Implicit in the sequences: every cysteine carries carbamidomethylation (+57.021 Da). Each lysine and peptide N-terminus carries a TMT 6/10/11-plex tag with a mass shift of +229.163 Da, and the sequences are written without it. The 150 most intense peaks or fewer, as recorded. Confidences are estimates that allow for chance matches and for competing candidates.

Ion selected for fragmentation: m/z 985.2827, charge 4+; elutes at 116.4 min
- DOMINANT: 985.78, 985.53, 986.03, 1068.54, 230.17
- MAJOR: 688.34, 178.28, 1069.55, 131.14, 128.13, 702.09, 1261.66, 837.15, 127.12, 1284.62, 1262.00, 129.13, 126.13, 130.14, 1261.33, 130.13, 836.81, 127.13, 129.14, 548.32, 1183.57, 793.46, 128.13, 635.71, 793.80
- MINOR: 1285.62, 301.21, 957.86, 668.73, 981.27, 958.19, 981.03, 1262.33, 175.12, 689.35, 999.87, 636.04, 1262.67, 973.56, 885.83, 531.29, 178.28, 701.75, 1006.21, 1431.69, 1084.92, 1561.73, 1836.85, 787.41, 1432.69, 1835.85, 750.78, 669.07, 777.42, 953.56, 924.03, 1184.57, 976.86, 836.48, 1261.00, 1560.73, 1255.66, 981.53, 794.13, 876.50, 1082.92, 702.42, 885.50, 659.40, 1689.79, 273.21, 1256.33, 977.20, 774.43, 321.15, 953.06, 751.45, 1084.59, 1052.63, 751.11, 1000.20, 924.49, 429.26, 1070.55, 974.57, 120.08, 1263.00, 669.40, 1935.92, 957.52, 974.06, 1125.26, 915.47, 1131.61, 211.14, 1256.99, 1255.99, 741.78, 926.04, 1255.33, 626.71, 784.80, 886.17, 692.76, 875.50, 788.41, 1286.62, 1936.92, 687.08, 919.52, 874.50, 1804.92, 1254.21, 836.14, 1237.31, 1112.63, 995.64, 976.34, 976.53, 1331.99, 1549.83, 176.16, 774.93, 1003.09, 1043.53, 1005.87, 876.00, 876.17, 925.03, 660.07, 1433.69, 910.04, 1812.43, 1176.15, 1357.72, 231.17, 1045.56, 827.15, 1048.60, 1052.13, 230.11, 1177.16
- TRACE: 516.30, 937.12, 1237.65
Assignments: y9 = 1068.54, cleaved tag = 230.17, b5 = 688.34, y9 M+1 = 1069.55, reporter ion = 131.14, reporter ion = 128.13, b13^3 M+1 = 702.09, b16^3 M+2 = 837.15, reporter ion = 127.12, y11 = 1284.62, reporter ion = 129.13, reporter ion = 126.13, reporter ion = 130.14, reporter ion = 130.13, b16^3 M+1 = 836.81, reporter ion = 127.13, reporter ion = 129.14, y4 = 548.32, y10 = 1183.57, b15^3 = 793.46, reporter ion = 128.13, b11^3 = 635.71, b15^3 M+1 = 793.80, y11 M+1 = 1285.62, b1 = 301.21, b19^3 M+1 = 957.86, b12^3 = 668.73, p-NH3^4 M+1 = 981.27, b19^3 M+2 = 958.19, p-NH3^4 = 981.03, y1 = 175.12, b5 M+1 = 689.35, b11^3 M+1 = 636.04, b17^3 M+1 = 885.83, y4-NH3 = 531.29, b13^3 = 701.75, y12 = 1431.69, y13 M+1 = 1561.73, y15 M+1 = 1836.85, b6 = 787.41, y12 M+1 = 1432.69, y15 = 1835.85, b14^3 = 750.78, b12^3 M+1 = 669.07, y6 = 777.42, b11^2 M+1 = 953.56, y10 M+1 = 1184.57, b20^3 M+1 = 976.86, b16^3 = 836.48, y13 = 1560.73, b27^3 M+1 = 1255.66, p-NH3^4 M+2 = 981.53, b15^3 M+2 = 794.13, b13^3 M+2 = 702.42, b17^3 = 885.50, a1 = 273.21, b27^3 M+3 = 1256.33, b20^3 M+2 = 977.20, b10^2 = 774.43, y2-NH3 = 321.15, b11^2 = 953.06, b14^3 M+2 = 751.45, b13^2 M+1 = 1052.63, b14^3 M+1 = 751.11, y7 = 924.49, b2 = 429.26, y9 M+2 = 1070.55, imm F = 120.08, b12^3 M+2 = 669.40, b19^3 = 957.52, b7 = 915.47, int. PL = 211.14, b27^3 M+2 = 1255.99, b27^3 = 1255.33, b17^3 M+2 = 886.17, b6 M+1 = 788.41, y11 M+2 = 1286.62, b16^2 = 1254.21, b20^3 = 976.53, b10^2 M+1 = 774.93, b8 = 1043.53, y12 M+2 = 1433.69, cleaved tag M+1 = 231.17, b13^2 = 1052.13, int. TQ = 230.11, b3 = 516.30
First choice: AQSGDVQQFKKVVFQEFTDGSFTQPLYR, 99%
Modifications: only the fixed ones
Formula: C172[13C]12H280N41[15N]3O51
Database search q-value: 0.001
Measured neutral mass: 3937.102 Da
Residues the ladder does not order: G4-D5, F9-K10, T23-Q24, P25-Y27

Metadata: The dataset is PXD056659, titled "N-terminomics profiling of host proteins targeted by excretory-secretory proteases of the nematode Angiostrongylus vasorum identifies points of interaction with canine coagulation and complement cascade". The study's record names Canis lupus familiaris and Angiostrongylus vasorum. The sample: material: serum; health: healthy; tmt channels: Angiostrongylus vasorum ESP-treated and PBS control, 5 dogs each; extract: post-polymer N-terminal peptides (TAILS). enzyme=trypsin. The fragmentation method was HCD, and the measurements were made on Orbitrap Fusion Lumos.